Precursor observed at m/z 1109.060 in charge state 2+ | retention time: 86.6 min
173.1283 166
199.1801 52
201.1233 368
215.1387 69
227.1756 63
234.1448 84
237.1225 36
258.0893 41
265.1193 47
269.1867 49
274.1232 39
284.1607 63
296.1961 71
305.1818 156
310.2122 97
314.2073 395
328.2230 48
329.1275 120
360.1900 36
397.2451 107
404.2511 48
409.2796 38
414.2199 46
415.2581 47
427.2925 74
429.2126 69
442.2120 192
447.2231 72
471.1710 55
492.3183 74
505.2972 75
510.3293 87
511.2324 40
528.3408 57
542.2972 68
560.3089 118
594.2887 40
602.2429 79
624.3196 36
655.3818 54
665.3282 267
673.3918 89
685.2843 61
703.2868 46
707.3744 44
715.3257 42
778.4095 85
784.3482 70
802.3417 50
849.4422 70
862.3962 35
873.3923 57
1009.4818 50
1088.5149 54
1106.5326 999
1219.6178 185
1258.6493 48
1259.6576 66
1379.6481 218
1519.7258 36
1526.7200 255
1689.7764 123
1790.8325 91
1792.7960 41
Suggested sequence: SLLLTYFC[Carbamidomethyl]LPC[Carbamidomethyl]AIC[Carbamidomethyl]TVASK
Chance of being right: 0.99
Mods: carbamidomethylation on C8, carbamidomethylation on C11 and carbamidomethylation on C14 | Calculated mass: 2216.1044 Da | Cleavages seen: 16 of 18 | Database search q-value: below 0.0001 | Protein: Cornifelin (DPMN_054661, A0A9D4CPW3) | Location: 69-87 | Taxon: Dreissena polymorpha | Precursor neutral mass: 2216.105 Da | Residues the ladder does not order: S1-L2, S18-K19
Ion assignments:
m/z 234.1448: y2
m/z 305.1818: y3
m/z 404.2511: y4
m/z 505.2972: y5
m/z 665.3282: y6
m/z 778.4095: y7
m/z 849.4422: y8
m/z 1009.4818: y9
m/z 1106.5326: y10
m/z 1219.6178: y11
m/z 1379.6481: y12
m/z 1526.7200: y13
m/z 1689.7764: y14
m/z 1790.8325: y15
m/z 201.1233: b2
m/z 314.2073: b3
m/z 427.2925: b4
m/z 528.3408: b5
m/z 1088.5149: y10-H2O
m/z 296.1961: b3-H2O
m/z 409.2796: b4-H2O
m/z 510.3293: b5-H2O
m/z 673.3918: b6-H2O
m/z 173.1283: a2
m/z 199.1801: int LL-CO
m/z 215.1387: int LT
m/z 227.1756: int LL
m/z 237.1225: int TY-CO
m/z 258.0893: int PC[Carbamidomethyl]
m/z 265.1193: int TY
m/z 274.1232: int C[Carbamidomethyl]L
m/z 310.2122: int LLT-H2O
m/z 328.2230: int LLT
m/z 329.1275: int PC[Carbamidomethyl]A
m/z 442.2120: int LPC[Carbamidomethyl]A
m/z 471.1710: int YFC[Carbamidomethyl]
m/z 602.2429: int PC[Carbamidomethyl]AIC[Carbamidomethyl]
m/z 703.2868: int PC[Carbamidomethyl]AIC[Carbamidomethyl]T

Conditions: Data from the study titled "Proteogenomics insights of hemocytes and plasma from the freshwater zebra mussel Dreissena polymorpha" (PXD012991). The sample analysed here came from Dreissena polymorpha. Enzyme: trypsin. Measured on Q Exactive.